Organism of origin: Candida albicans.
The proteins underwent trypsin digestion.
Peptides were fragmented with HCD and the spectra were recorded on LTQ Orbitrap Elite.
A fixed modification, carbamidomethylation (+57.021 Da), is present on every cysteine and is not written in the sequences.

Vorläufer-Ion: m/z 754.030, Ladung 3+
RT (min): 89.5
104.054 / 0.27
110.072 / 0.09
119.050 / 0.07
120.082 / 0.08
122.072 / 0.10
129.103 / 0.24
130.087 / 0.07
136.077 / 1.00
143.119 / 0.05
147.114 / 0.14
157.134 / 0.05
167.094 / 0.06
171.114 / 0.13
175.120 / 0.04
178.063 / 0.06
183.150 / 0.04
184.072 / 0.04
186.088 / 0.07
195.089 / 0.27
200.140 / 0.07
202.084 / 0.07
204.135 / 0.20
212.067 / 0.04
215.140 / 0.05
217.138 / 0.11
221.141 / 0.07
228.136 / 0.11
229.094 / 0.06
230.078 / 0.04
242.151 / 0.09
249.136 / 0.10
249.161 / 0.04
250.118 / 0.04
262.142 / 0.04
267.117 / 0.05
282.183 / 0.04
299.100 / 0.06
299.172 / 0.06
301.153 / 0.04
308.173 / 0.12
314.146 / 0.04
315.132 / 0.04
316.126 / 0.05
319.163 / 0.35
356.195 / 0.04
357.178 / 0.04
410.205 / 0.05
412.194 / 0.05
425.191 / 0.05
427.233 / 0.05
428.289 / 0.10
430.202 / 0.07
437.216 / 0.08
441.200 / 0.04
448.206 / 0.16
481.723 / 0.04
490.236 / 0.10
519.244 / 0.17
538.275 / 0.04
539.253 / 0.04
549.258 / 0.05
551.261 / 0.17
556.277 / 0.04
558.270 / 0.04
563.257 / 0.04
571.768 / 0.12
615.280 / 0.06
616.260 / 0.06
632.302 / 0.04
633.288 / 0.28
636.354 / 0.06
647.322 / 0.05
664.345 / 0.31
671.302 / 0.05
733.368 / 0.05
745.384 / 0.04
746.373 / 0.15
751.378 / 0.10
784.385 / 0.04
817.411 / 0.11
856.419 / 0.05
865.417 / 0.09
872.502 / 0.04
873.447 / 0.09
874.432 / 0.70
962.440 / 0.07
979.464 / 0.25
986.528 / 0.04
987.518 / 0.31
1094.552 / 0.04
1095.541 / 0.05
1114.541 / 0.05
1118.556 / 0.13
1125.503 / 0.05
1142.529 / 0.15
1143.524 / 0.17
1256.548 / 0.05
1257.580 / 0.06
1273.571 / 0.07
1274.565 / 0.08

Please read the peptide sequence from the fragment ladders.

Precursor neutral mass is 2259.068 Da (m/z 754.030, charge state 3+).

y ladder (C-terminus first), start = water + proton (19.018):
y1 147.114: +128.096 = K
y2 204.135: +57.021 = G
y3 319.163: +115.028 = a gap consistent with D
y4 448.206: +129.043 = E
y5 519.244: +71.038 = A
y6 633.288: +114.044 = N
y7 746.373: +113.085 = L/I
y8 817.411: +71.038 = A
y9 874.432: +57.021 = G
y10 987.518: +113.086 = L/I
y11 1118.556: +131.038 = M
MH+ minus the last y ion: 1141.52 = a stretch of undetermined residues

Start at 1.007 (a proton) and follow the b series from the N-terminus:
b2 195.089: +194.082 = possibly G + H (order not shown)
b3 308.173: +113.084 = L/I
b4 437.216: +129.043 = E
b5 551.261: +114.045 = N
b6 664.345: +113.084 = L/I
b7 751.378: +87.033 = S
b8 865.417: +114.039 = N
b9 979.464: +114.047 = N
b10 1142.529: +163.065 = Y
b11 1273.571: +131.042 = M

These singly charged ions give only part of the sequence: [194.082]LENLSNNYMLGALNAE[115.028]GK. L is written for L/I.

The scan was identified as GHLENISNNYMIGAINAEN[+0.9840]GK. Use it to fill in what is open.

Gap 194.082 -> GH (194.080)
Gap 115.028 -> N[+0.9840] (115.027)
Its calculated mass is 2259.059 Da, and the precursor gives 2259.068.

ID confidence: confident, 99%
Identified fragments:
Y immonium	136.077
y9	874.432
y3	319.163
b6	664.345
y10	987.518
y6	633.288
b2	195.089
M immonium	104.054
b9	979.464
y1-H2O	129.103
y2	204.135
b10 M+1	1143.524
y5	519.244
b5	551.261
y4	448.206
b10	1142.529
y7	746.373
y1	147.114
y11	1118.556
int IG	171.114
b10 2+	571.768
b3	308.173
y8	817.411
int NI	228.136
b9 2+	490.236
b7	751.378
int IGA	242.151
H immonium	110.072
b8	865.417
b4	437.216
b11 M+1	1274.565
b11	1273.571
int SN	202.084
y1-NH3	130.087
b9-NH3	962.440
int NI-CO	200.140
int NA	186.088
y6-H2O	615.280
y6-NH3	616.260
int NN	229.094
a6	636.354
a2	167.094
int AIN	299.172
b10-NH3	1125.503
y9-H2O	856.419
int SNN	316.126
b7-H2O	733.368
int IG-CO	143.119
b6-NH3	647.322
a10	1114.541
b11-NH3	1256.548
b9-NH3 2+	481.723
b10-NH3 2+	563.257
int NAE	315.132
y3-H2O	301.153
int GAIN	356.195
int LEN	357.178
int SN-H2O	184.072